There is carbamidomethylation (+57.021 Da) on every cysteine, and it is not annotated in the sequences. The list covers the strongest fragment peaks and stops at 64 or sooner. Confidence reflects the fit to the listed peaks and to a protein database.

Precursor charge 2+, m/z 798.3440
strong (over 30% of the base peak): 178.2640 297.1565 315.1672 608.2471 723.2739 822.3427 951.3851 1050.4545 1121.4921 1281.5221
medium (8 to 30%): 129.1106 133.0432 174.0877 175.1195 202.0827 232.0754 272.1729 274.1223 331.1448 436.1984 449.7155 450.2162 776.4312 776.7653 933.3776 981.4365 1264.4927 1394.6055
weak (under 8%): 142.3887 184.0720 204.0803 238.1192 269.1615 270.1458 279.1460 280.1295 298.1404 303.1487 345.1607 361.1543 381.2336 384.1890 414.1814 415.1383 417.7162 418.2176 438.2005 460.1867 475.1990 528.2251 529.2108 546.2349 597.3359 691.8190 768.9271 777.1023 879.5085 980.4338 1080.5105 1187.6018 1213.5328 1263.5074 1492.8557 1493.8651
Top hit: NSICAVEVDGDTCR (0.99)
PTMs: only the fixed ones; Share of listed intensity explained: 75%; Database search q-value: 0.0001; Protein's organism: Rhizobium etli
Ions assigned:
mz,ion
175.1195,y1
436.1984,y3
608.2471,y5
723.2739,y6
822.3427,y7
951.3851,y8
1050.4545,y9
1121.4921,y10
1281.5221,y11
1394.6055,y12
202.0827,b2
315.1672,b3
475.1990,b4
546.2349,b5
933.3776,y8-H2O
1263.5074,y11-H2O
1264.4927,y11-NH3
184.0720,b2-H2O
297.1565,b3-H2O
298.1404,b3-NH3
528.2251,b5-H2O
529.2108,b5-NH3
174.0877,a2
204.0803,CA-CO internal
232.0754,CA internal
274.1223,IC internal
331.1448,CAV internal
345.1607,ICA internal
361.1543,SIC internal
460.1867,CAVE internal
133.0432,immonium C(cam)

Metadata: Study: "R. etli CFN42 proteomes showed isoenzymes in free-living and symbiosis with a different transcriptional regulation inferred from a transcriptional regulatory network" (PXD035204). The biological source of the sample is Rhizobium etli CFN 42. Sample conditions: strain: CFN42; material: free-living cells; setting: free-living culture; time: 6 h growth; medium: minimal medium with ammonium chloride and succinate. The sample was digested using trypsin. MS instrument: LTQ | fragmentation: HCD.